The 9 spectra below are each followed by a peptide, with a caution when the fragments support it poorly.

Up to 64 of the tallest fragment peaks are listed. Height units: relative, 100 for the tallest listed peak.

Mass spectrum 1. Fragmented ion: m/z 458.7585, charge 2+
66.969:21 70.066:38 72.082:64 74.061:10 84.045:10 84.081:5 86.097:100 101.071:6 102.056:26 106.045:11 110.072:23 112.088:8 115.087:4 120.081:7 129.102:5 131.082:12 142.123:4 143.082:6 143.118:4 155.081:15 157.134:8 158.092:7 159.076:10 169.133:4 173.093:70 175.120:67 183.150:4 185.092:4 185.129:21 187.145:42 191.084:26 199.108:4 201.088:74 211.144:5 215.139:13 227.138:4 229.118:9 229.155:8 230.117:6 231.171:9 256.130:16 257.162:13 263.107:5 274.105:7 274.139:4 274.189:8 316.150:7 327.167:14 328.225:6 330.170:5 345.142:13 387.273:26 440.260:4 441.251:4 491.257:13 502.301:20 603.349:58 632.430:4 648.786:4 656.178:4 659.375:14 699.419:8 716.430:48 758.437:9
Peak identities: 175.12 -> y1 +R; 274.19 -> y2 +V; 387.27 -> y3 +L; 502.30 -> y4 +D; 603.35 -> y5 +T; 716.43 -> y6 +L; 201.09 -> b2 +AE; 158.09 -> y1-NH3; 257.16 -> y2-NH3; 173.09 -> a2; 187.15 -> int(LT-CO); 215.14 -> int(LT); 229.12 -> int(DL); 330.17 -> int(LTD); 72.08 -> V immonium; 74.06 -> T immonium; 84.05 -> E-H2O immonium; 86.10 -> L/I immonium; 102.06 -> E immonium; 112.09 -> R-NH3 immonium
First choice: AELTDLVR, probability 0.95
Precursor mass error: -0.1 ppm
Cleavages seen: 6 of 7
Protein match: Phthiocerol synthesis polyketide synthase type I PpsE (ppsE1, A0ABY3YRZ8)
Measured neutral mass: 915.502 Da

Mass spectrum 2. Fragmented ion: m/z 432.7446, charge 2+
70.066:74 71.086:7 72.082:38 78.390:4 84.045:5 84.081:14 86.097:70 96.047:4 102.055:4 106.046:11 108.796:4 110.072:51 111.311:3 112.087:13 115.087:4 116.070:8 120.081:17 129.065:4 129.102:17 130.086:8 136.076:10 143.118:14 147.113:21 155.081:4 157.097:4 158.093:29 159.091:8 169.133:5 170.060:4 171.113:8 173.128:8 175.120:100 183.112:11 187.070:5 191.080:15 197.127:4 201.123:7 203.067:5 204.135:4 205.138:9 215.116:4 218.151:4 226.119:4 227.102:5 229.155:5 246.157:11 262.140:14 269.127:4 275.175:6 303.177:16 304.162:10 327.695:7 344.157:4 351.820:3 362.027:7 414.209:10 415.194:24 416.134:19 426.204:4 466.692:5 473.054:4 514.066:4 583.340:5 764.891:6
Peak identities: nothing assigned
First choice: no confident match
Measured neutral mass: 863.475 Da

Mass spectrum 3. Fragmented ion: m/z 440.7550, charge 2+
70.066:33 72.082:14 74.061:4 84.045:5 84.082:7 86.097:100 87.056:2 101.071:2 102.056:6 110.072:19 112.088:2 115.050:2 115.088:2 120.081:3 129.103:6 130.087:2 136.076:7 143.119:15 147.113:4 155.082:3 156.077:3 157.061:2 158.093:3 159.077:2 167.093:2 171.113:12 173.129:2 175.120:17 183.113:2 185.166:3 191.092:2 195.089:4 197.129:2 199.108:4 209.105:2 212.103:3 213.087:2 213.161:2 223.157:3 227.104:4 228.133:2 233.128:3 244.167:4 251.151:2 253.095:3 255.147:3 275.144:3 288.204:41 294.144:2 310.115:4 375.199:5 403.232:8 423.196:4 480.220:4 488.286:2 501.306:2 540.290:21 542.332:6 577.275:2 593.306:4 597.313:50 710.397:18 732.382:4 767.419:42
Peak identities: 175.12 -> y1 +R; 288.20 -> y2 +L; 403.23 -> y3 +D; 540.29 -> y4 +H; 597.31 -> y5 +G; 710.40 -> y6 +L; 767.42 -> y7 +G; 171.11 -> b2 +LG; 593.31 -> b6; 158.09 -> y1-NH3; 143.12 -> a2; 167.09 -> int(GH-CO); 195.09 -> int(GH); 228.13 -> int(GLG); 253.10 -> int(HD); 310.12 -> int(GHD); 86.10 -> L/I immonium; 110.07 -> H immonium; 112.09 -> R-NH3 immonium
First choice: LGLGHDLR, probability 0.98
Precursor mass error: +3.2 ppm
Cleavages seen: 7 of 7
Protein match: Leucine--tRNA ligase (leuS, A0ABY3Z6D1)
Measured neutral mass: 879.495 Da

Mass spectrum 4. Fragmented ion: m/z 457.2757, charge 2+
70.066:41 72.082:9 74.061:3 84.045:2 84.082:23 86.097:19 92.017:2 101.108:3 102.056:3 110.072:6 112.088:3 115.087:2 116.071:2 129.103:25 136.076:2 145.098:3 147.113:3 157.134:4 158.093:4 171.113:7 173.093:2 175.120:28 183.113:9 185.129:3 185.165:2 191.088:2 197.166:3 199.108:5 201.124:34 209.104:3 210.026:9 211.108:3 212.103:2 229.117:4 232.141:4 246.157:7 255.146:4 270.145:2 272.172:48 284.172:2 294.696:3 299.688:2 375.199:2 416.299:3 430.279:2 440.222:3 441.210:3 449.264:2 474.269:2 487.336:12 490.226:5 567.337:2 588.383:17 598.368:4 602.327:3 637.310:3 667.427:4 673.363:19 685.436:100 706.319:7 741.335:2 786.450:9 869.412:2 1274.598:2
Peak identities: 175.12 -> y1 +R; 416.30 -> y3 +IK; 487.34 -> y4 +A; 588.38 -> y5 +T; 294.70 -> y5++; 685.44 -> y6 +P; 229.12 -> b2 +EV; 158.09 -> y1-NH3; 667.43 -> y6-H2O; 211.11 -> b2-H2O; 102.06 -> a1; 201.12 -> a2; 145.10 -> int(TA-CO); 157.13 -> int(AI-CO); 171.11 -> int(PT-CO); 173.09 -> int(TA); 185.13 -> int(AI); 199.11 -> int(PT); 270.15 -> int(PTA); 70.07 -> P immonium; 72.08 -> V immonium; 74.06 -> T immonium; 84.05 -> E-H2O immonium; 84.08 -> K-NH3 immonium; 86.10 -> L/I immonium; 101.11 -> K immonium; 112.09 -> R-NH3 immonium
First choice: EVPTAIKR, probability 0.75
Measured neutral mass: 912.537 Da

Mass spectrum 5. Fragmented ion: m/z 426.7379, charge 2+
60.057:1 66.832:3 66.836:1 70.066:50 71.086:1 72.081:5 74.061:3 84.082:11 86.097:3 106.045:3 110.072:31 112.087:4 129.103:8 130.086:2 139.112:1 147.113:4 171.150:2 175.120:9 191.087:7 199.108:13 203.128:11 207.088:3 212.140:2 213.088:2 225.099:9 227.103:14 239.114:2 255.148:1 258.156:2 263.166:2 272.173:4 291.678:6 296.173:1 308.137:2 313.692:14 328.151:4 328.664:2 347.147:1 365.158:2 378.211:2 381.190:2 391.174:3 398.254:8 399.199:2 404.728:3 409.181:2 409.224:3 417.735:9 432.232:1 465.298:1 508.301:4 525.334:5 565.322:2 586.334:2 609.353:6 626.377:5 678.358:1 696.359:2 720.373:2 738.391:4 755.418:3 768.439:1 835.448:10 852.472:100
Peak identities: 175.12 -> y1 +R; 272.17 -> y2 +P; 525.33 -> y4 +PR; 263.17 -> y4++; 626.38 -> y5 +T; 313.69 -> y5++; 755.42 -> y6 +E; 378.21 -> y6++; 227.10 -> b2 +PE; 328.15 -> b3 +T; 678.36 -> b6 +PRP; 255.15 -> y2-NH3; 508.30 -> y4-NH3; 609.35 -> y5-NH3; 738.39 -> y6-NH3; 199.11 -> a2; 417.74 -> parent-H2O++; 852.47 -> parent; 70.07 -> P immonium; 74.06 -> T immonium; 112.09 -> R-NH3 immonium
First choice: PETPRPR, probability 0.60
Measured neutral mass: 851.461 Da

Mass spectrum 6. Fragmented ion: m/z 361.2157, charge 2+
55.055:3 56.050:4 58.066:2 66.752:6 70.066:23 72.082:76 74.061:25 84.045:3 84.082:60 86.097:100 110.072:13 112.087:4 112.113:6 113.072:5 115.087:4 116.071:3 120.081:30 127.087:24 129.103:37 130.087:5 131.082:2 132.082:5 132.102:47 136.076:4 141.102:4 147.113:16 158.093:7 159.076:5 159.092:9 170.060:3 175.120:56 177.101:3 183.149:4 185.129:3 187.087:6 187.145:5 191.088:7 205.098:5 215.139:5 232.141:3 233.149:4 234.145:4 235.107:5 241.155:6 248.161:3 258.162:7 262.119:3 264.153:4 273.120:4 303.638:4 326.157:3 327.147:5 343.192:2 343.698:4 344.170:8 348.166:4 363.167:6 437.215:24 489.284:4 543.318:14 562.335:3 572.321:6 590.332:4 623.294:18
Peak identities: nothing assigned
First choice: not identified
Measured neutral mass: 720.417 Da

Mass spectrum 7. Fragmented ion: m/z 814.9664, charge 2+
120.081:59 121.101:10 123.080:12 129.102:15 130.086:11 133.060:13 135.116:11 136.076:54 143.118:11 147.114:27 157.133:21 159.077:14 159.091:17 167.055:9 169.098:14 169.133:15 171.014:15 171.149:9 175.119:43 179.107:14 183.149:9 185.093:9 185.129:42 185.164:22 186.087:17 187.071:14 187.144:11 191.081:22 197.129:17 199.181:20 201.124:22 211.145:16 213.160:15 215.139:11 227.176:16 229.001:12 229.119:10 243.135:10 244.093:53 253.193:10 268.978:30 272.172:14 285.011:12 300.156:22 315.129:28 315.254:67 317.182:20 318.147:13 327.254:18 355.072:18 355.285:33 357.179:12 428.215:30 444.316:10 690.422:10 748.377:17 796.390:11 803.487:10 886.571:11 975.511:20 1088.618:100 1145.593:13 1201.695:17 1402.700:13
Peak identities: nothing assigned
First choice: no peptide assigned
Measured neutral mass: 1627.918 Da

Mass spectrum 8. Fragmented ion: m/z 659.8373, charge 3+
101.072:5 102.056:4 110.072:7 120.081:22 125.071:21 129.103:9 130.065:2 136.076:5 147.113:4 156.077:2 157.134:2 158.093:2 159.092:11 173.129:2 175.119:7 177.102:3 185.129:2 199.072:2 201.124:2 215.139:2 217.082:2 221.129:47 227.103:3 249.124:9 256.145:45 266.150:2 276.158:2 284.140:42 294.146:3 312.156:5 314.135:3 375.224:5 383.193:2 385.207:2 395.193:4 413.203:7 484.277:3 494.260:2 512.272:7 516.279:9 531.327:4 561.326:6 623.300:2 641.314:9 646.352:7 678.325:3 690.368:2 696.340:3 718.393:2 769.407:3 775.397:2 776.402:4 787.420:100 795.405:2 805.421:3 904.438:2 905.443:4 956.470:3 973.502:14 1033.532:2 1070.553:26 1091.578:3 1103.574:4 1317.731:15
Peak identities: nothing assigned
First choice: none found
Measured neutral mass: 1976.490 Da

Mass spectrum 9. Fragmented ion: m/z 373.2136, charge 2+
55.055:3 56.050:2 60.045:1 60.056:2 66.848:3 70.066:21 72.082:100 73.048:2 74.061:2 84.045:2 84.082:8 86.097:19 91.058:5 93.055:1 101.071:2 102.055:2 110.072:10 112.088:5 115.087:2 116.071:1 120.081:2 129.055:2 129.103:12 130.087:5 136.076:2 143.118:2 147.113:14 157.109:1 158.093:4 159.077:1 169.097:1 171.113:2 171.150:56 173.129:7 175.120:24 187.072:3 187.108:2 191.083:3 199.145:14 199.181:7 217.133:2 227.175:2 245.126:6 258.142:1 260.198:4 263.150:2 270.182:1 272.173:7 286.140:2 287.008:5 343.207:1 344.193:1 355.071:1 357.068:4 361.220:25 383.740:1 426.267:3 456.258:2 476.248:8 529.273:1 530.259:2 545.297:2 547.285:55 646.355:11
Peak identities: 175.12 -> y1 +R; 361.22 -> y3 +VS; 476.25 -> y4 +D; 547.29 -> y5 +A; 646.36 -> y6 +V; 199.15 -> b2 +VV; 270.18 -> b3 +A; 157.11 -> y1-H2O; 158.09 -> y1-NH3; 245.13 -> y2-NH3; 343.21 -> y3-H2O; 344.19 -> y3-NH3; 529.27 -> y5-H2O; 530.26 -> y5-NH3; 171.15 -> a2; 143.12 -> int(VA-CO); 159.08 -> int(AD-CO); 169.10 -> int(VS-H2O); 171.11 -> int(VA); 187.07 -> int(AD); 187.11 -> int(VS); 286.14 -> int(VAD); 60.05 -> S immonium; 72.08 -> V immonium; 112.09 -> R-NH3 immonium
First choice: VVADVSR, probability 0.85
Precursor mass error: -0.5 ppm
Cleavages seen: 5 of 6
Protein match: Pyridoxal 5'-phosphate synthase subunit PdxS (pdxS, A0ABY3ZAM8)
Measured neutral mass: 744.413 Da

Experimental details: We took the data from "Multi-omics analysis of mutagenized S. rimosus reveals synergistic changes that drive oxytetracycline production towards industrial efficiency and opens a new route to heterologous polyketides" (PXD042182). Species: Streptomyces rimosus subsp. rimosus. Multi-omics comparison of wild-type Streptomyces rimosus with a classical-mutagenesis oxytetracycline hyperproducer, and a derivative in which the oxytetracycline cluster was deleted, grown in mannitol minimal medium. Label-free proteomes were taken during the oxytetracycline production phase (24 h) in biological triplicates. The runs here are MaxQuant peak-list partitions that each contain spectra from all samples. Protein cleavage by trypsin. The peptides were measured on Q Exactive HF. Fragment peaks have been charge-reduced to 1+ wherever their charge could be determined.